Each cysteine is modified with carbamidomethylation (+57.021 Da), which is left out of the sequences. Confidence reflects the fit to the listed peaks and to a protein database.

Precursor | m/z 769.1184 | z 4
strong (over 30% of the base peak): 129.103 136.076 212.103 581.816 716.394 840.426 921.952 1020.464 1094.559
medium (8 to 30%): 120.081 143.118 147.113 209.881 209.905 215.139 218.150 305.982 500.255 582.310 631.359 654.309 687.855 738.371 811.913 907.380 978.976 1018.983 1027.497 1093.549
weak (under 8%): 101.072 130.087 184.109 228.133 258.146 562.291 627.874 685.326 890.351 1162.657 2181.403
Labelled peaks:
120.08 → F immonium
129.10 → y1-H2O
130.09 → y1-NH3
136.08 → Y immonium
147.11 → y1
184.11 → internal-PN-CO
212.10 → internal-PN
215.14 → internal-IT
258.15 → y2-H2O
562.29 → y5
581.82 → y10++
687.86 → y12++
738.37 → y13++
811.91 → y14++
840.43 → y15++
890.35 → b7-NH3
907.38 → b7
921.95 → y16++
978.98 → y17++
1018.98 → y18-NH3++
1020.46 → b8
1027.50 → y18++
Candidates:
1) YKENNEEIPNYGFTPDSRFPITNAEK: highly likely, 90%
Modified residues: none; Theoretical neutral mass: 3072.4465 Da; Precursor error: -0.7 ppm; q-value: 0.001; Species: Clostridioides difficile; Measured neutral mass: 3072.444 Da; Order not fixed by the main ion series: Y1-E7, P15-D16, S17-I21, T22-E25

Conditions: Sample organism: Clostridioides difficile 630. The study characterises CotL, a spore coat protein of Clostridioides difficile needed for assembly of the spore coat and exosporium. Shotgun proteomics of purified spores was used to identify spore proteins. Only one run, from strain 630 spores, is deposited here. Sample conditions: strain: 630; material: spores; extract: total spore proteins, urea 8 M. enzyme=trypsin. Recorded with HCD fragmentation (instrument: Q Exactive HF).